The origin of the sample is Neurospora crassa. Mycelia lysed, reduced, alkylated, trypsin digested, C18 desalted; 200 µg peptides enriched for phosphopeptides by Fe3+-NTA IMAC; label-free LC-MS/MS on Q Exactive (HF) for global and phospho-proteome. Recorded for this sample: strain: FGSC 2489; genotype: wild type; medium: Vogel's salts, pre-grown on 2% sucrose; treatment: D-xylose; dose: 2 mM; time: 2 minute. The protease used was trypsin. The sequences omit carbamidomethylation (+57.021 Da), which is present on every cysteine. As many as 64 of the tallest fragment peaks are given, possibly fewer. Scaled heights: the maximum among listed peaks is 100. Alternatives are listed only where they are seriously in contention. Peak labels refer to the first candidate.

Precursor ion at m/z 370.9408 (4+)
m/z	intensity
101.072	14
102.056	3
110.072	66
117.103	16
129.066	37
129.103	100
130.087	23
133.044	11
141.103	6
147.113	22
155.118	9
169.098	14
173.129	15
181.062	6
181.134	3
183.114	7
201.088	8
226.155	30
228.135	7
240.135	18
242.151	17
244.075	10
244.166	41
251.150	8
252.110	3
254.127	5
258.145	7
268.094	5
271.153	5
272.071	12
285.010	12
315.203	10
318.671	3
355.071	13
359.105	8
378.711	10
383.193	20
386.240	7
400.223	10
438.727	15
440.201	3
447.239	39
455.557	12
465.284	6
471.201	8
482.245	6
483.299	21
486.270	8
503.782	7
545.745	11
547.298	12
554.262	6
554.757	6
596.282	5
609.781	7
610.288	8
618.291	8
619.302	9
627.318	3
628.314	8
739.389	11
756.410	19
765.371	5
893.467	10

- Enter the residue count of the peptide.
  A total of 12 residues.

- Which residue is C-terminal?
  K, that is, lysine.

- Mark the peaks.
  101.072: imm. Q
110.072: imm. H
129.103: y1-H2O
130.087: y1-NH3
133.044: imm. C(cam)
147.113: y1
228.135: b2
258.145: y2-NH3
378.711: y6++
438.727: y7-NH3++
447.239: y7++
482.245: int. NRPN
486.270: y4
503.782: y8++
547.298: y9++
627.318: y10++
739.389: y6-NH3
756.410: y6
893.467: y7

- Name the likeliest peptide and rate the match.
  VQCSLHNRPNQK
Reliability: 99%